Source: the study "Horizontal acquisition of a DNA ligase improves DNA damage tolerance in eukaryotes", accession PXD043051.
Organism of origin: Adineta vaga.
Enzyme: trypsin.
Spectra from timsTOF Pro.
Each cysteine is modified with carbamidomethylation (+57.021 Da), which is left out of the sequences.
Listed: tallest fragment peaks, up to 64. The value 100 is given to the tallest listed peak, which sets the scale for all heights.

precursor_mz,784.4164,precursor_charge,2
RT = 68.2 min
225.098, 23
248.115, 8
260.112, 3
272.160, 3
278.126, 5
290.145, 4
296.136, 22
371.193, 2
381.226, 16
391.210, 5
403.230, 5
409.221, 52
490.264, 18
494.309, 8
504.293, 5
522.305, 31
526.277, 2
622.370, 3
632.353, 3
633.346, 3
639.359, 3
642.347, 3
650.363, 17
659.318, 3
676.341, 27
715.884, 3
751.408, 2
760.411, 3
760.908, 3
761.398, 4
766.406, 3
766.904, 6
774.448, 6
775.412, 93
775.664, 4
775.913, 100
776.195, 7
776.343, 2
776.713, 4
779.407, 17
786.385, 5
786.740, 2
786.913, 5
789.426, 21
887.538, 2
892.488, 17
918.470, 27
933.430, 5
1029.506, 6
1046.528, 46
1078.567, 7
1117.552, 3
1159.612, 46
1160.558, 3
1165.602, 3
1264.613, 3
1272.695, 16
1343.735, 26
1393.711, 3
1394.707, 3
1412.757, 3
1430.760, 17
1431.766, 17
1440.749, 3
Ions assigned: 290.145 -> y2+, 403.230 -> y3+, 490.264 -> y4+, 676.341 -> y5+, 789.426 -> y6+, 1430.760 -> y12+, 715.884 -> y12++, 779.407 -> b7+, 892.488 -> b8+, 1078.567 -> b9+, 1165.602 -> b10+, 1393.711 -> b12+, 659.318 -> y5-NH3+, 1412.757 -> y12-H2O+, 761.398 -> b7-H2O+, 225.098 -> a2+, 751.408 -> a7+, 775.412 -> precursor-H2O++, 775.913 -> precursor-H2O++ isotope, 1394.707 -> b12+ isotope, 1431.766 -> y12+ isotope
Possible sequences:
* HDDVLKAIWSIDR (confidence 99%)
Modified residues: none
Theoretical neutral mass: 1566.8154 Da
Precursor error: +1.8 ppm
Cleavages seen: 7 of 12
Order not fixed by the main ion series: D2-A7